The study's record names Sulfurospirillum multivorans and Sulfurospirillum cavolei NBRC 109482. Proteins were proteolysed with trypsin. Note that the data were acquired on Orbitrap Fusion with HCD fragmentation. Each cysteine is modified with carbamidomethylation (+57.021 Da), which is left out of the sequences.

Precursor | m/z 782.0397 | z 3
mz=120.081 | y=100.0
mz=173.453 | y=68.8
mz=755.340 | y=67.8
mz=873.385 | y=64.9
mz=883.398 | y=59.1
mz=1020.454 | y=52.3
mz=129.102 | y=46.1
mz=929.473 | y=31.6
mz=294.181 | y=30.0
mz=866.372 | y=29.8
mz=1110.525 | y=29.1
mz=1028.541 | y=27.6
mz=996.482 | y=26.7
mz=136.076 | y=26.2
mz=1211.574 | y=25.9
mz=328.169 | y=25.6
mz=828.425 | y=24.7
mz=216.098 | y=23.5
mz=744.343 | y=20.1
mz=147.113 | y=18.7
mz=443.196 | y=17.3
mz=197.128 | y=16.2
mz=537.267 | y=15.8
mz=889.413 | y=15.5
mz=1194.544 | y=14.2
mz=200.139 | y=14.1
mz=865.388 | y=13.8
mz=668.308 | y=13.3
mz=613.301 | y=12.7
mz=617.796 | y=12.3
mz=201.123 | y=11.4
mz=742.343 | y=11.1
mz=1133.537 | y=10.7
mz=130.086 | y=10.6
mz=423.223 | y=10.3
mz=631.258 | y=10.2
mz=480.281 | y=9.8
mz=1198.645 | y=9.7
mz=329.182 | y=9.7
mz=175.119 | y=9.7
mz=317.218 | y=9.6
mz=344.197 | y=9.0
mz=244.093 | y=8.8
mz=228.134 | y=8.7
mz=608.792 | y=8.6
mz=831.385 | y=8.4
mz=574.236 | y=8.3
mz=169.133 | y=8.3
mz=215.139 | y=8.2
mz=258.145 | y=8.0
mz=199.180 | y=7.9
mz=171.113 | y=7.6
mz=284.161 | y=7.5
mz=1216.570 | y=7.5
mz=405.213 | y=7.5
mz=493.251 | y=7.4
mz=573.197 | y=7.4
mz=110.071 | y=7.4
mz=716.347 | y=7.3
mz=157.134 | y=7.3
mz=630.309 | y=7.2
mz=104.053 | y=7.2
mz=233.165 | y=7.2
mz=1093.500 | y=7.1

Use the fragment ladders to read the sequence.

Precursor m/z = 782.0397, charge = 3+, neutral mass = 2343.097 Da.

Beginning at water plus a proton (19.018), read the y ions from the C-terminus:
y1 147.113: +128.095 = K
y2 294.181: +147.068 = F
y3 423.223: +129.042 = E
y4 537.267: +114.044 = N
y5 668.308: +131.041 = M
y6 755.340: +87.032 = S
y7 883.398: +128.058 = Q
y8 996.482: +113.084 = L/I
y9 1110.525: +114.043 = N
y10 1211.574: +101.049 = T
MH+ minus the last y ion: 1132.53 = an open gap

The b ions, taken from the N-terminus, build up from a proton (1.007):
b? 328.169: +327.162 = an open gap
b? 574.236: +246.067 = a gap consistent with D + M
b? 631.258: +57.022 = G
b? 744.343: +113.085 = L/I
b? 873.385: +129.042 = E
b? 1020.454: +147.069 = F
b? 1133.537: +113.083 = L/I

Result: [gap 327.162][gap 246.067]GLEFLTNLQSMNEFK, incomplete where a mass is shown. Any L could be I.

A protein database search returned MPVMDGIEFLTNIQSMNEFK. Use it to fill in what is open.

The gap of 327.162 is MPV, calculated 327.162.
The gap of 246.067 is MD, calculated 246.067.
Total: 2343.095 Da calculated, 2343.097 Da from the precursor.

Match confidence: very high
Assignments: 104.05 -> M immonium | 120.08 -> F immonium | 129.10 -> y1-18 | 130.09 -> y1-17 | 147.11 -> y1 | 169.13 -> internal PV-28 | 171.11 -> internal GI | 197.13 -> internal PV | 200.14 -> internal NI-28 | 215.14 -> internal LT | 216.10 -> internal TN | 228.13 -> internal NI | 244.09 -> internal NE | 294.18 -> y2 | 328.17 -> b3 | 329.18 -> internal LTN | 405.21 -> y3-18 | 423.22 -> y3 | 443.20 -> internal PVMD | 537.27 -> y4 | 574.24 -> b5 | 613.30 -> internal PVMDGI | 631.26 -> b6 | 668.31 -> y5 | 716.35 -> a7 | 744.34 -> b7 | 755.34 -> y6 | 865.39 -> y7-18 | 866.37 -> y7-17 | 873.39 -> b8 | 883.40 -> y7 | 996.48 -> y8 | 1020.45 -> b9 | 1093.50 -> y9-17 | 1110.53 -> y9 | 1133.54 -> b10 | 1194.54 -> y10-17 | 1211.57 -> y10 | 1216.57 -> b11-18